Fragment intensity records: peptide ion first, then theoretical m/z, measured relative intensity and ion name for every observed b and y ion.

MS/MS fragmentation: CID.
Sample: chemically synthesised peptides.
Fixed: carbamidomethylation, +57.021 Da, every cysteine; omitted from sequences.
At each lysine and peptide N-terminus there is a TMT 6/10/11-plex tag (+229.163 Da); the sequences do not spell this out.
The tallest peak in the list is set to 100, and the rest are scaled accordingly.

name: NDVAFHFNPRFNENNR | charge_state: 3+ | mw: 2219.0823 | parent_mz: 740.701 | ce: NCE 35
m/z	I(rel)	Ion
289.162	1	y2
344.213	6	b1
403.205	13	y3
457.240	20	b6^2
459.240	43	b2
523.760	13	y8^2
530.774	10	b7^2
532.247	2	y4
558.308	13	b3
580.781	4	y9^2
587.796	13	b8^2
629.346	27	b4
636.322	2	b9^2
646.290	6	y5
654.316	5	y10^2
714.373	20	b10^2
722.845	11	y11^2
776.414	51	b5
787.907	4	b11^2
793.359	13	y6
796.379	11	y12^2
831.898	21	y13^2
844.928	9	b12^2
881.432	100	y14^2
909.450	37	b13^2
913.473	10	b6
938.945	16	y15^2
966.471	20	b14^2
1023.493	31	b15^2
1046.513	2	y8
1060.541	4	b7
1174.584	8	b8
1307.624	1	y10

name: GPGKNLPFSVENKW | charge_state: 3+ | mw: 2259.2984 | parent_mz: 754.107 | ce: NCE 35
m/z	I(rel)	Ion
287.192	7	b1
399.766	10	b4^2
441.266	3	b3
456.787	100	b5^2
513.329	94	b6^2
562.355	33	y2
618.335	7	y8^2
635.390	69	b8^2
674.877	1	y9^2
676.398	66	y3
678.906	40	b9^2
728.440	10	b10^2
792.961	37	b11^2
798.524	4	b4
805.441	52	y4
849.983	19	b12^2
904.509	25	y5
910.527	4	y11^2
912.567	16	b5
939.038	3	y12^2
987.564	48	y13^2
991.541	45	y6
1025.651	27	b6
1028.612	3	b13^2
1138.609	13	y7
1235.662	93	y8
1269.772	3	b8
1348.746	6	y9
1356.804	1	b9
1455.872	3	b10
1462.789	3	y10
1584.915	1	b11

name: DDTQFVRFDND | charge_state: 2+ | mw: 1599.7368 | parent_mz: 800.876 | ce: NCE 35
m/z	I(rel)	Ion
345.197	7	b1
363.115	1	y3
460.224	22	b2
546.288	7	b7^2
561.272	2	b3
619.822	2	b8^2
628.781	6	y10^2
666.284	4	y5
677.335	100	b9^2
689.330	6	b4
734.357	21	b10^2
765.353	3	y6
836.399	9	b5
912.421	3	y7
935.467	9	b6
1040.480	2	y8
1141.527	20	y9
1238.637	1	b8
1256.554	6	y10
1353.664	1	b9

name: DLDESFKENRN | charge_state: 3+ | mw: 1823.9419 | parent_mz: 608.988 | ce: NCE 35
m/z	I(rel)	Ion
289.162	2	y2
345.197	11	b1
403.205	26	y3
445.256	2	y5^2
458.281	4	b2
518.790	5	y6^2
532.247	3	y4
562.307	34	y7^2
573.308	85	b3
626.828	100	y8^2
647.358	24	b7^2
684.341	7	y9^2
702.351	21	b4
711.879	71	b8^2
740.883	15	y10^2
768.901	10	b9^2
789.383	10	b5
889.505	1	y5
936.451	1	b6

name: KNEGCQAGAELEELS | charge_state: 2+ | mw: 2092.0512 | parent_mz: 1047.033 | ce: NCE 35
m/z	I(rel)	Ion
587.428	4	b1
623.834	6	b7^2
652.345	12	b8^2
687.864	23	b9^2
701.471	5	b2
752.385	59	b10^2
808.927	37	b11^2
830.514	12	b3
873.448	51	b12^2
887.535	3	b4
937.970	100	b13^2
994.512	89	b14^2
1175.624	8	b6
1246.661	12	b7
1263.552	1	y12
1303.683	4	b8
1374.720	6	b9
1503.763	5	b10
1616.847	2	b11
1745.889	1	b12

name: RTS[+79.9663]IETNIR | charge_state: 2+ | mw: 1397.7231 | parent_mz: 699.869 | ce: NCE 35
m/z	I(rel)	Ion
288.203	11	y2
316.672	2	y5^2
384.204	2	b4^2
386.271	48	b1
402.246	17	y3
448.726	3	b5^2
456.713	3	y7^2
487.319	26	b2
499.249	4	b6^2
503.294	100	y4
507.237	8	y8^2
556.271	68	b7^2
612.813	30	b8^2
632.336	74	y5
654.317	15	b3
745.420	59	y6
767.401	8	b4
896.444	48	b5
912.419	18	y7
997.492	3	b6
1013.466	19	y8
1111.535	9	b7
1224.619	19	b8